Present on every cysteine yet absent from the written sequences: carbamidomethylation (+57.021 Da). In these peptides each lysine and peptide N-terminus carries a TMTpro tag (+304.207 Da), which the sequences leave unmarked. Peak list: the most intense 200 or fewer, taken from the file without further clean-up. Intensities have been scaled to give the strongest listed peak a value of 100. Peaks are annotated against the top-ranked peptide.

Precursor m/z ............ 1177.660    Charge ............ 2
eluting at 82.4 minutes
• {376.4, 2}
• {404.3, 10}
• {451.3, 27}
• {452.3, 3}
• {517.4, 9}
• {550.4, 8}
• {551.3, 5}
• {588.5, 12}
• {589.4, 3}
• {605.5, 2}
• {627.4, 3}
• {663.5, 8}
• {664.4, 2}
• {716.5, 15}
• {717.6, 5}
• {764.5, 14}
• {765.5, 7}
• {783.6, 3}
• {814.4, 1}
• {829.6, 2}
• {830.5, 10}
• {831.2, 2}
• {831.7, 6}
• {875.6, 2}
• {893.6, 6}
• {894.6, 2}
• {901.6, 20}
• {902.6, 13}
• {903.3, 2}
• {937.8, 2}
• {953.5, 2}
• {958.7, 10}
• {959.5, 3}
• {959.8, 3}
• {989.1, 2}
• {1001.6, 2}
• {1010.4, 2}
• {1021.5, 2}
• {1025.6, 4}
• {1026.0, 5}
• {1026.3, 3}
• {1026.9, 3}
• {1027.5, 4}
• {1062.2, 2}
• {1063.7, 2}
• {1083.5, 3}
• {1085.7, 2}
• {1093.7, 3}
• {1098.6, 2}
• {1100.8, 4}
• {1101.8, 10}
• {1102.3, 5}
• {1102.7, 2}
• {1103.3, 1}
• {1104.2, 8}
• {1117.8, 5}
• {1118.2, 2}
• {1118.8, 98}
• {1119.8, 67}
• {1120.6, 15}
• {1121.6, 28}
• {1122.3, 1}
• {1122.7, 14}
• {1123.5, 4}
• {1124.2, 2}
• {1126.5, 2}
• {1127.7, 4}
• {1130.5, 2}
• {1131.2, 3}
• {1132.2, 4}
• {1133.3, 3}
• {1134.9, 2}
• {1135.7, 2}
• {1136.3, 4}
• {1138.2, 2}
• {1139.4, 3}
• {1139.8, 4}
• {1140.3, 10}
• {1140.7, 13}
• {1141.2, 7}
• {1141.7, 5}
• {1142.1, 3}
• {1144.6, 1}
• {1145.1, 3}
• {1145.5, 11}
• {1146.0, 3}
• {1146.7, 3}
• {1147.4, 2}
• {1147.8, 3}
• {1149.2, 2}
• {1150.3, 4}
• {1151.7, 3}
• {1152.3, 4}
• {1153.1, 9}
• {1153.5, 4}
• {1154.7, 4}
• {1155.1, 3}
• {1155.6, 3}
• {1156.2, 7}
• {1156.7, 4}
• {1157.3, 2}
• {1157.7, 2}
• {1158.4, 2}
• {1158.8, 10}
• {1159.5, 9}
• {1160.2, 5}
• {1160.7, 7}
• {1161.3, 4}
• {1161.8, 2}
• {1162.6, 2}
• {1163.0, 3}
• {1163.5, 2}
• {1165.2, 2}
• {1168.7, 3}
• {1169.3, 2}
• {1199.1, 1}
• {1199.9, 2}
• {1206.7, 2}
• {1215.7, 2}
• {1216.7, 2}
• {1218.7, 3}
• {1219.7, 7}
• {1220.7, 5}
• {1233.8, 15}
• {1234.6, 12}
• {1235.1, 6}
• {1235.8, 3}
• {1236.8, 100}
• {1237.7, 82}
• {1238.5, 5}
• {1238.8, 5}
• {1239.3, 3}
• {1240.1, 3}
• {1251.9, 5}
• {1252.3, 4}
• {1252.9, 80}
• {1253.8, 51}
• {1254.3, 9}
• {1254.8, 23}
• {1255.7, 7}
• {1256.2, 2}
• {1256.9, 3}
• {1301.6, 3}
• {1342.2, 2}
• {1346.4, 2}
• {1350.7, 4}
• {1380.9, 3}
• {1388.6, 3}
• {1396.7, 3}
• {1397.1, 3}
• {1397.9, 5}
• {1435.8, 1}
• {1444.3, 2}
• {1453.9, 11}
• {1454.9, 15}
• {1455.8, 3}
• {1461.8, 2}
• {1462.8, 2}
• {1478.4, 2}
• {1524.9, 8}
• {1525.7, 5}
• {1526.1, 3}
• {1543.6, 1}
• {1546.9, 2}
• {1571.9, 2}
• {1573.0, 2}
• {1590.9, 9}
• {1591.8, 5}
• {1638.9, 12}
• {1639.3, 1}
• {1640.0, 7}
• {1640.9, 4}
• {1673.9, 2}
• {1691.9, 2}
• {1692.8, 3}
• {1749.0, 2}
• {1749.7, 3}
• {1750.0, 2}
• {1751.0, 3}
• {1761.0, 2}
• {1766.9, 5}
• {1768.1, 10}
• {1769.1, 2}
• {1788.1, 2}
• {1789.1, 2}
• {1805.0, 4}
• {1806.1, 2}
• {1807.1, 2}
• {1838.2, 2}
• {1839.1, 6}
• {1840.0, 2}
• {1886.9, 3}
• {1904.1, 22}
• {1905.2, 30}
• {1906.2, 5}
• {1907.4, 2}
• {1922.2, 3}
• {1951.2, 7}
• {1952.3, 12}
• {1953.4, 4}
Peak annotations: 451.3 (y1 +K), 550.4 (y2 +V), 663.5 (y3 +L), 764.5 (y4 +T), 893.6 (y5 +E), 1118.8 (y7 +PQ), 1233.8 (y8 +D), 1453.9 (y10 +GY), 1524.9 (y11 +A), 1638.9 (y12 +N), 404.3 (b1 +V), 517.4 (b2 +L), 588.5 (b3 +A), 716.5 (b4 +Q), 830.5 (b5 +N), 901.6 (b6 +A), 958.7 (b7 +G), 1121.6 (b8 +Y), 1236.8 (b9 +D), 1461.8 (b11 +PQ), 1590.9 (b12 +E), 1691.9 (b13 +T), 1805.0 (b14 +L), 1904.1 (b15 +V), 1100.8 (y7-H2O), 1101.8 (y7-NH3), 1218.7 (b9-H2O), 1219.7 (b9-NH3), 1788.1 (b14-NH3), 376.4 (a1), 1093.7 (a8), 452.3 (y1 13C), 589.4 (b3 13C), 664.4 (y3 13C), 717.6 (b4 13C), 765.5 (y4 13C), 894.6 (y5 13C), 902.6 (b6 13C), 959.5 (b7 13C), 1119.8 (y7 13C), 1220.7 (b9-NH3 13C), 1234.6 (y8 13C), 1237.7 (b9 13C), 1462.8 (b11 13C), 1591.8 (b12 13C), 1789.1 (b14-NH3 13C), 1806.1 (b14 13C), 1905.2 (b15 13C)
Sequence: VLAQNAGYDPQETLVK
Reliability: 99%
Molecular formula: C93[13C]14H174N22[15N]4O32
Monoisotopic mass: 2353.3139 Da
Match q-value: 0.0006
Stretches of unproven order: P10-Q11

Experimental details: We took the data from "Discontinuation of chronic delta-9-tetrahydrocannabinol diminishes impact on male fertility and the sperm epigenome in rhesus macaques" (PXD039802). Biological source: Macaca mulatta. Sample details: run type: fraction series; material: seminal fluid; mixed conditions: pre-THC, moderate THC, heavy THC and post-discontinuation samples plus pooled reference. The proteins underwent trypsin digestion. Recorded on Orbitrap Fusion. MS2 resolution: low (0.5 m/z tolerance).